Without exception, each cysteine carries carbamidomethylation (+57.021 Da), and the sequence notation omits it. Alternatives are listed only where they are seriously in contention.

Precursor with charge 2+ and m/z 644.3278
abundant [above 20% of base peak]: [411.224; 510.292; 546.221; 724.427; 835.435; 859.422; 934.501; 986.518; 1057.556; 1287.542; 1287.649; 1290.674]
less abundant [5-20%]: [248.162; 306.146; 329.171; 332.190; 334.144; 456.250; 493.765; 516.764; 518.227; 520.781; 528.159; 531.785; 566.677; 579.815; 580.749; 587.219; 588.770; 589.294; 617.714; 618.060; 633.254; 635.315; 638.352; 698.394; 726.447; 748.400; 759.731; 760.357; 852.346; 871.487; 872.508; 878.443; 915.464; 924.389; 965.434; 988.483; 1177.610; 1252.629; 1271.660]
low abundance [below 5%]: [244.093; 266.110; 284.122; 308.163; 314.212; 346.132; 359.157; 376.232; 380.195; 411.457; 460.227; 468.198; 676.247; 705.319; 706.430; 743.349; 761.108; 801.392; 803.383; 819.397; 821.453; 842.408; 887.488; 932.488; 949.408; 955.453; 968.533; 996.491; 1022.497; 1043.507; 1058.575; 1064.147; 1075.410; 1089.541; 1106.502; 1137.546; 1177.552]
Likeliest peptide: ETADFK(+86.04)VYTK [probable]
Elemental formula: C59H90N12O20; Intensity explained: 42%; Bonds covered: 8 of 9; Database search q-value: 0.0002; Species: Mus musculus; Order not shown by the fragments: T9-K10
Fragment matches: y2 248.162; b3-H2O 284.122; y3 411.224; y7(2+) 493.765; y4 510.292; b5-H2O 546.221; y9(2+) 579.815; precursor-H2O(2+) 635.315; y5 724.427; b6-H2O 760.357; b7-H2O 859.422; y6 871.487; y7 986.518; b8-H2O 1022.497; y8 1057.556; precursor 1287.649

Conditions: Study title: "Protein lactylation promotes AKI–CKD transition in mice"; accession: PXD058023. The sample was obtained from Mus musculus. Recorded for this sample: material: kidney. Peptides were generated by digestion with trypsin. The peptides were measured on timsTOF Pro. The peak lists were processed by MaxQuant, which moves fragments of known charge to their 1+ m/z.